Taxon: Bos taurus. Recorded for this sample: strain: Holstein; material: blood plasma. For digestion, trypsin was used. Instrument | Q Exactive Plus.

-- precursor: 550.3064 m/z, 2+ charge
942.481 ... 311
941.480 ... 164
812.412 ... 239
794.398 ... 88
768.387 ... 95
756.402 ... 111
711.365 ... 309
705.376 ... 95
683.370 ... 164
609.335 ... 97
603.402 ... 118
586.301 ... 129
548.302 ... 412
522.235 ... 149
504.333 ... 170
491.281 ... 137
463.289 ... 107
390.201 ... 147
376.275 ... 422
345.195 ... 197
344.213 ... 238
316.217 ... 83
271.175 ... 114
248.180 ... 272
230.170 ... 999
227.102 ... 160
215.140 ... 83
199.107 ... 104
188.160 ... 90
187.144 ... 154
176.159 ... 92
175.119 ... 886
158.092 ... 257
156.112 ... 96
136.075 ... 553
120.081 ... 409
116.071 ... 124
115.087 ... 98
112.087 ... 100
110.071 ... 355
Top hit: (+229.16)-NFGYTLR
Reliability: near certain
Modified residues: a TMT 6/10/11-plex tag on the N-terminus; Chemical formula: C48[13C]4H79N12[15N]O13; Error: -3.8 ppm; Matched intensity: 62%; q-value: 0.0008; Source protein: Serpin family D member 1 (SERPIND1, F6R4P6); Location: 280-286
Annotation: 175.12 (y1), 609.34 (y5), 756.40 (y6), 344.21 (b1), 491.28 (b2), 548.30 (b3), 711.37 (b4), 812.41 (b5), 158.09 (y1-NH3), 271.18 (y2-NH3), 794.40 (b5-H2O), 316.22 (a1), 463.29 (a2), 683.37 (a4), 187.14 (internal TL-CO), 215.14 (internal TL), 112.09 (imm. R-NH3), 120.08 (imm. F), 136.08 (imm. Y), 230.17 (cleaved tag)